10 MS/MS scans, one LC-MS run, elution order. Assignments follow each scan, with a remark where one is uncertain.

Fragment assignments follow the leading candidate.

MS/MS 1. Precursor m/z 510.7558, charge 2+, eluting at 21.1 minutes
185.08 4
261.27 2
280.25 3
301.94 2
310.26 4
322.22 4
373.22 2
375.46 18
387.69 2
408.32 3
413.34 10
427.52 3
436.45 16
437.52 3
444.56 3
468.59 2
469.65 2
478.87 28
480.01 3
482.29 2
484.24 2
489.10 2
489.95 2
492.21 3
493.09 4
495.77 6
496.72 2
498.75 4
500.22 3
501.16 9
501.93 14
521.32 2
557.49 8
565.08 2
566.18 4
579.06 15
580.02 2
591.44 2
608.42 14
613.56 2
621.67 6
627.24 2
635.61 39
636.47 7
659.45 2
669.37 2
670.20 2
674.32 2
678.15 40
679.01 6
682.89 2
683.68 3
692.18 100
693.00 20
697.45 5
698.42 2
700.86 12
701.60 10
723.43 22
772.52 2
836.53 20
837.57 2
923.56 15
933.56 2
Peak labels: y2 at 261.27, y3 at 408.32, y4 at 521.32, y5 at 608.42, y6 at 723.43, y7 at 836.53, y8 at 923.56, b2 at 185.08, b4 at 413.34, b5 at 500.22, b6 at 613.56, b3-H2O at 280.25, b5-H2O at 482.29, precursor-H2O++ at 501.93, y7 isotope at 837.57
Proposed sequence: PSIDSLM[Oxidation]NK (0.99)

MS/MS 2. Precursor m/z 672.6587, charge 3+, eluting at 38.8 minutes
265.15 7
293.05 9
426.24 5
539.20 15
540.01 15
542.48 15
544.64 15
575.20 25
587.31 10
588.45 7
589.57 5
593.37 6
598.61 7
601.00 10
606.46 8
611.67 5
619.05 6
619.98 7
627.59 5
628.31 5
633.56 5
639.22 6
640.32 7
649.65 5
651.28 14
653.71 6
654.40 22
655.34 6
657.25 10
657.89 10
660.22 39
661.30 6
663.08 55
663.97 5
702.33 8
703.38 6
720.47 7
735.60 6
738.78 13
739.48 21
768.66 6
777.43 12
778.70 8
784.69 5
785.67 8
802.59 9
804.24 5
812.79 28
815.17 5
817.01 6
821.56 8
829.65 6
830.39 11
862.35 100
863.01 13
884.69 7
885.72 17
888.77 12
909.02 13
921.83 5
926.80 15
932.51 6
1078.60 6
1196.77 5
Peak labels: y6 at 720.47, y8 at 932.51, y9++ at 544.64, y11++ at 657.89, y12++ at 739.48, y13++ at 812.79, y14++ at 862.35, b2 at 293.05, b4 at 539.20, a2 at 265.15, y13+++ or b8++ at 542.48
Proposed sequence: YEVM[Oxidation]YIIRPN[Deamidated]IDEESK (0.95)

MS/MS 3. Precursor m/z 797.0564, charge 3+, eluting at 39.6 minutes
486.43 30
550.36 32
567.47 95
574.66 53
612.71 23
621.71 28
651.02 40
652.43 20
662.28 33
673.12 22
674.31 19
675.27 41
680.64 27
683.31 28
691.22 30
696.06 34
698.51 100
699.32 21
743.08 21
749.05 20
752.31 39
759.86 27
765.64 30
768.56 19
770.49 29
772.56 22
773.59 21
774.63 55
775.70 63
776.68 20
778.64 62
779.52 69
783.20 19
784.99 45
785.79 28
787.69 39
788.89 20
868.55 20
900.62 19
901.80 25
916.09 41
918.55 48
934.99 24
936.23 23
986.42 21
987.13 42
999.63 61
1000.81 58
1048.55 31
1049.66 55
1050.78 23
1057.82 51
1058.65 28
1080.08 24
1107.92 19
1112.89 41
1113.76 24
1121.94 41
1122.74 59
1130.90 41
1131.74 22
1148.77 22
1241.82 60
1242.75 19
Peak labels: y5 at 675.27, y7 at 918.55, y8 at 1049.66, y9 at 1148.77, y11++ at 696.06, y16++ at 987.13, b8 at 999.63, b10 at 1241.82, b10++ at 621.71, y7-H2O at 900.62, y8 isotope at 1050.78, b10 isotope at 1242.75
Proposed sequence: LFRFANSYLEVMNEREN[Deamidated]QK (0.40) / LFRFANSYLEVMNERENQ[Deamidated]K (0.25) / LFRFANSYLEVMNER[Deamidated]ENQK (0.15) / LFRFANSYLEVMN[Deamidated]ERENQK (0.15)
The doubt is over which residue is modified.

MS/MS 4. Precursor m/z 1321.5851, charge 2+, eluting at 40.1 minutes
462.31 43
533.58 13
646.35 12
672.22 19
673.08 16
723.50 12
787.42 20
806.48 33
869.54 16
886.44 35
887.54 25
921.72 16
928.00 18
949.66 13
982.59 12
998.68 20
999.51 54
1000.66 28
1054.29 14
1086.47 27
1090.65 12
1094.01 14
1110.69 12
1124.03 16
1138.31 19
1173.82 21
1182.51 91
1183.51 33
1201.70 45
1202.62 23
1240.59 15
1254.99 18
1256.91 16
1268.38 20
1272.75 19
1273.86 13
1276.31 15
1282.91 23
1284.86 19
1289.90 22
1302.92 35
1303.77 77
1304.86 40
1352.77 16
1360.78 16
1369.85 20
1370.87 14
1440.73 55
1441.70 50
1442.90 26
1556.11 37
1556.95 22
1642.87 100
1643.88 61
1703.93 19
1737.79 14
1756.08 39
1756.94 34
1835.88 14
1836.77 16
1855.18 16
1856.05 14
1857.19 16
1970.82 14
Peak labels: y4 at 462.31, y5 at 533.58, y6 at 646.35, y7 at 806.48, y8 at 921.72, y13 at 1441.70, y18 at 1970.82, y22++ at 1182.51, b6 at 672.22, b7 at 787.42, b8 at 886.44, b9 at 999.51, b10 at 1086.47, b11 at 1201.70, b12 at 1272.75, y21-H2O++ at 1138.31, b8-NH3 at 869.54, b9-NH3 at 982.59, b8 isotope at 887.54, b9 isotope at 1000.66, b11 isotope at 1202.62, b12 isotope at 1273.86
Proposed sequence: YDAANHDVISN[Deamidated]ASC[Carbamidomethyl]TTN[Deamidated]C[Carbamidomethyl]LAPFAK (0.95)

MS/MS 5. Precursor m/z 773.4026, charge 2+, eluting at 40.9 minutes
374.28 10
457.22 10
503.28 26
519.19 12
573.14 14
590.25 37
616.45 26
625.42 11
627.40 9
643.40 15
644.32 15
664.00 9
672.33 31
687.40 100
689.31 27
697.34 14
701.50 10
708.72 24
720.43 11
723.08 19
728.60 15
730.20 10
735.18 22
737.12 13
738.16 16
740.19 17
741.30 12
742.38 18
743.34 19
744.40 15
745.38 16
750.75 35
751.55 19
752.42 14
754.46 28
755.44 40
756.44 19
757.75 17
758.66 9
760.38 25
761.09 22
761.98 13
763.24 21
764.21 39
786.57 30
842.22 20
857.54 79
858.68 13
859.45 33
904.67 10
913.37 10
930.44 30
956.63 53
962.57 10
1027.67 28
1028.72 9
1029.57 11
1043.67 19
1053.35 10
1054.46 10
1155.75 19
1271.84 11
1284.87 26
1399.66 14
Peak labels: y3 at 374.28, y4 at 503.28, y5 at 616.45, y6 at 687.40, y7 at 786.57, y8 at 857.54, y9 at 956.63, y10 at 1027.67, y11 at 1155.75, y12 at 1284.87, b4 at 519.19, b5 at 590.25, b6 at 689.31, b7 at 760.38, b8 at 859.45, b9 at 930.44, b10 at 1043.67, b13 at 1399.66, b6-NH3 at 672.33, b7-H2O at 742.38, b7-NH3 at 743.34, b9-NH3 at 913.37, precursor-H2O++ at 764.21, y8 isotope at 858.68, y10 isotope at 1028.72
Proposed sequence: [Carbamidomethyl]-GM[Oxidation]EQAVAVAIENLK (0.40) / GM[Oxidation]E[Carbamidomethyl]QAVAVAIENLK (0.25) / other (0.35)
The doubt is over which residue is modified.

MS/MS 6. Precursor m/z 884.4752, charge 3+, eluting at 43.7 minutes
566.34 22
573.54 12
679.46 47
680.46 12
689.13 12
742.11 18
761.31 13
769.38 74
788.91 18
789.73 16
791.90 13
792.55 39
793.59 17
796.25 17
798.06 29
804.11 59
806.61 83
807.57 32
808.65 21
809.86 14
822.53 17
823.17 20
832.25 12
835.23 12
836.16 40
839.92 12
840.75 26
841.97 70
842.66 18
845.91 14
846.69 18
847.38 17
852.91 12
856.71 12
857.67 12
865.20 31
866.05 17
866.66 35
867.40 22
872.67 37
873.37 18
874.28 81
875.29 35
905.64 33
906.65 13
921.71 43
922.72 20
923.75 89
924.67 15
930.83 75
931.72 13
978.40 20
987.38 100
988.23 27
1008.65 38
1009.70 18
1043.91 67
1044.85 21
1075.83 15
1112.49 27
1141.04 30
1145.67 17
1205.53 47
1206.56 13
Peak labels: y7 at 806.61, y8 at 921.71, y9 at 1008.65, y10 at 1145.67, y17++ at 874.28, y18++ at 930.83, y19++ at 987.38, y20++ at 1043.91, y21++ at 1112.49, y22++ at 1141.04, y23++ at 1205.53, y23+++ at 804.11, b5 at 566.34, b6 at 679.46, b7 at 792.55, b8 at 905.64, b16++ at 822.53, b18++ at 923.75, b24+++ at 836.16, b6 isotope at 680.46, b7 isotope at 793.59, y7 isotope at 807.57, b8 isotope at 906.65, y8 isotope at 922.72, y9 isotope at 1009.70
Proposed sequence: IEEGHLLIGLSSSGLHSN[Deamidated]GFSLVRK (0.95)

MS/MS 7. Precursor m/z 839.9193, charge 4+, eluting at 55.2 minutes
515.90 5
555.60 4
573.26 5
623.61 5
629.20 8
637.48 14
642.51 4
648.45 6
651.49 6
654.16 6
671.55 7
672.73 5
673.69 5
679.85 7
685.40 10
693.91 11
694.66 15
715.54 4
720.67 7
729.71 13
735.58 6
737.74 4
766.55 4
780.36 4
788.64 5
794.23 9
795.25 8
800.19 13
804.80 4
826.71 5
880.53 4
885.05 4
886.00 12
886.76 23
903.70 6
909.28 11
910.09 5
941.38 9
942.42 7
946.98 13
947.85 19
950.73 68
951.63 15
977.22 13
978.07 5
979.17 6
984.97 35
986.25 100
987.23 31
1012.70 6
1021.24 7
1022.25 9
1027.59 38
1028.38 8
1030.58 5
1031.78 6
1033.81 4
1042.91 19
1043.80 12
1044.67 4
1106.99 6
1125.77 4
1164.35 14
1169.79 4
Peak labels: y5 at 651.49, y13++ at 800.19, y15++ at 886.00, y16++ at 950.73, y17++ at 986.25, y18++ at 1042.91, y20++ at 1164.35, y23+++ at 909.28, y24+++ at 946.98, y25+++ at 984.97, y26+++ at 1027.59, b8 at 1030.58, b10++ at 637.48, b11++ at 693.91, b12++ at 729.71, b13++ at 794.23
Proposed sequence: YNQLLRIEDQLAETAQ[Deamidated]YHGINSFYNLNK (0.45) / YNQLLRIEDQLAETAQYHGIN[Deamidated]SFYNLNK (0.25) / YNQLLRIEDQLAETAQYHGINSFYN[Deamidated]LNK (0.10) / YNQLLRIEDQLAETAQYHGINSFYNLN[Deamidated]K (0.10)
The doubt is over which residue is modified.

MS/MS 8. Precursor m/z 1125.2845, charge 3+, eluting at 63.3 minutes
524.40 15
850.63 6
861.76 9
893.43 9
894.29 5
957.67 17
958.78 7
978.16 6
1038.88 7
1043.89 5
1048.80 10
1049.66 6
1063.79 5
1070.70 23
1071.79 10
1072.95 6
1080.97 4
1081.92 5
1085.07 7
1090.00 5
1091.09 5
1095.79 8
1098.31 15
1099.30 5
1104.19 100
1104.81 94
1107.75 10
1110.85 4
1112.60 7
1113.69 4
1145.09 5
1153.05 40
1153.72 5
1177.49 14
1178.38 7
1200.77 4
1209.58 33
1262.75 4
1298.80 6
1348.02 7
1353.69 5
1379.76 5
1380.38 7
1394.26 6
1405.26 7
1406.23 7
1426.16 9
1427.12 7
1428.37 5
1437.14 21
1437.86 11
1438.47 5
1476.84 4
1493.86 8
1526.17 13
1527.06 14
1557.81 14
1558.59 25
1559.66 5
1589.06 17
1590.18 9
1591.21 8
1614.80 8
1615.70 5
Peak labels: y9 at 957.67, y10 at 1070.70, y12 at 1298.80, y16++ at 893.43, y23++ at 1262.75, y26++ at 1426.16, b4 at 524.40, b7 at 850.63, b9 at 1048.80, b14 at 1589.06, b18++ at 1038.88, b20++ at 1153.05, b21++ at 1209.58, b26++ at 1437.14, b28++ at 1557.81, b29++ at 1614.80, y13-NH3 at 1437.86, y9 isotope at 958.78, b9 isotope at 1049.66, y10 isotope at 1071.79, b14 isotope at 1590.18
Proposed sequence: [Delta:H(2)C(2)]-RLIDIVNPTPQTVDALM[Oxidation]RLDLPSGVDIEIK (0.30) / other (0.70)

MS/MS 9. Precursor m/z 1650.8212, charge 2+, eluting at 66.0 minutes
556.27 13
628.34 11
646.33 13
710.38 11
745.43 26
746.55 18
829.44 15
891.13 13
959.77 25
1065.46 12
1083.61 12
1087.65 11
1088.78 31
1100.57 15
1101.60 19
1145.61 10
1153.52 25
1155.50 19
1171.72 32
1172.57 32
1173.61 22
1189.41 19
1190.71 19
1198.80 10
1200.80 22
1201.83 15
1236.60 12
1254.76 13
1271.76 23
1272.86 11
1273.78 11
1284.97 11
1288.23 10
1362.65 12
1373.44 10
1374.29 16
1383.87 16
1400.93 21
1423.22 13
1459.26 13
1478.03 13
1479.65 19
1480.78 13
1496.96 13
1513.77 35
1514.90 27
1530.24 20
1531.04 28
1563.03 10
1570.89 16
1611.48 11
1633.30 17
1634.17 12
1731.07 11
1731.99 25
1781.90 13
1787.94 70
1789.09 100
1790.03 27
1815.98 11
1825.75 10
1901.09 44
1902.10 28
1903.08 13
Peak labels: y5 at 646.33, y6 at 745.43, y8 at 959.77, y9 at 1087.65, y10 at 1200.80, y11 at 1271.76, y12 at 1400.93, y15 at 1731.07, y16 at 1787.94, y17 at 1901.09, y26++ at 1373.44, b6 at 556.27, b13 at 1189.41, b16 at 1513.77, b17 at 1570.89, y5-H2O at 628.34, y11-NH3 at 1254.76, b8-H2O at 710.38, b12-H2O at 1100.57, b12-NH3 at 1101.60, b13-H2O at 1171.72, b13-NH3 at 1172.57, a9 at 829.44, y12-NH3 or b15-NH3 at 1383.87, b13-NH3 isotope at 1173.61, y10 isotope at 1201.83, y11 isotope at 1272.86, b16 isotope at 1514.90, y17 isotope at 1902.10
Proposed sequence: GLNTAVGDEGGFAPNLGSNEEALQTIVE[Carbamidomethyl]AIEK (0.20) / GLNTAVGDEGGFAPNLGSNEEALQTIVEAIE[Carbamidomethyl]K (0.20) / other (0.60)
The doubt is over which residue is modified.

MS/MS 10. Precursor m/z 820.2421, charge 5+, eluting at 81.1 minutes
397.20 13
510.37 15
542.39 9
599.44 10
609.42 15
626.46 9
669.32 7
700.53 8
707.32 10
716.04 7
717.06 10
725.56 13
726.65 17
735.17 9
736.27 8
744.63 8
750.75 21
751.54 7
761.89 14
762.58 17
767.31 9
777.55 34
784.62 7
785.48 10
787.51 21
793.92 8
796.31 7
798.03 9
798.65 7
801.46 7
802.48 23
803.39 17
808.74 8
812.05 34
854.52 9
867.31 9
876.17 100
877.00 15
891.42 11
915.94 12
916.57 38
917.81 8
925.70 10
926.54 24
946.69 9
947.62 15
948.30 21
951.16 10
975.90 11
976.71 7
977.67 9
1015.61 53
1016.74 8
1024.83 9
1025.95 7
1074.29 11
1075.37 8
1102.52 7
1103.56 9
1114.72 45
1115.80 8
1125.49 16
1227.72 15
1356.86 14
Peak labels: y5 at 626.46, y6 at 725.56, y13++ at 726.65, y14++ at 761.89, y16++ at 876.17, y17++ at 925.70, y21++ at 1102.52, y26+++ at 915.94, b4 at 397.20, b21++ at 1024.83, b22++ at 1074.29, y6-H2O at 707.32, b21-H2O++ at 1015.61, b19++ or y27-H2O+++ at 947.62
Proposed sequence: ALIVTADANEAVALSARNIPGVTVVEAN[Deamidated]GINVLDVVNHEK (0.60) / ALIVTADANEAVALSARNIPGVTVVEANGIN[Deamidated]VLDVVNHEK (0.25) / other (0.15)
The doubt is over which residue is modified.

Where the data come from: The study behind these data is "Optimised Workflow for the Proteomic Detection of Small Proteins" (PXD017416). The sample originates from Bacillus subtilis subsp. subtilis str. 168. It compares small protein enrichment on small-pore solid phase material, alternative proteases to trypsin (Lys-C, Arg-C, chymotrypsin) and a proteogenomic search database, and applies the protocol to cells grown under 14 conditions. The sample: strain: 168 trp+; material: cells (intracellular proteins); extract: Lys-C digest; method: LTQ Orbitrap Elite, CID. Proteins were digested with trypsin. Acquired with CID fragmentation. Expect fragment mass errors of up to 0.5 m/z.